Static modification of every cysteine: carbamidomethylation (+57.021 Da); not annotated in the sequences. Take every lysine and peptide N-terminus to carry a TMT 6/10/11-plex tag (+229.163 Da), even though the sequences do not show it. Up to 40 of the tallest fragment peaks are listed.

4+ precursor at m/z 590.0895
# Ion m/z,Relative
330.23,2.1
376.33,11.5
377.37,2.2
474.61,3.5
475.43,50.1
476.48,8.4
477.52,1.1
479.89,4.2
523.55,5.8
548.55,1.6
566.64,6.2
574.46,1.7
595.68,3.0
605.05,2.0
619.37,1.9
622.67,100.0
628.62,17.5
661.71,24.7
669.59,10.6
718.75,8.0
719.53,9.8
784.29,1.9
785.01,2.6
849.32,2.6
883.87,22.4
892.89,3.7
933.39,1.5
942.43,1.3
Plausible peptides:
#1 NPHVALYALEVMESVVK - secure, 99%
PTMs: only the fixed ones; Monoisotopic mass: 2356.3230 Da; Mass error: +2.5 ppm; Bonds covered: 6 of 16; Source protein: Hepatocyte growth factor-regulated tyrosine kinase substrate (HGS, O14964); Taxon: Homo sapiens; Order not shown by the fragments: N1-L9, V11-E13
Interpreted peaks: 376.33 = y1 | 377.37 = y1 13C | 475.43 = y2 | 476.48 = y2 13C | 574.46 = y3 | 605.05 = b9^2 | 661.71 = y4 | 669.59 = b10^2 | 849.32 = b13^2 | 883.87 = b14-H2O^2 or b14-NH3^2 | 892.89 = b14^2

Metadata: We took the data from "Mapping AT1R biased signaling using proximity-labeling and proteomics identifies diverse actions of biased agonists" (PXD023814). The sample was sourced from Homo sapiens. Recorded for this sample: material: cells (streptavidin-enriched proximity-labeled proteins); genotype: doxycycline-inducible AT1R-APEX overexpression; extract: biotin-streptavidin enrichment; method: TMT multiplexed labeling, Orbitrap. The proteins were cleaved with trypsin. MS2 fragmentation method: CID. Fragment m/z values are accurate only to about 0.5.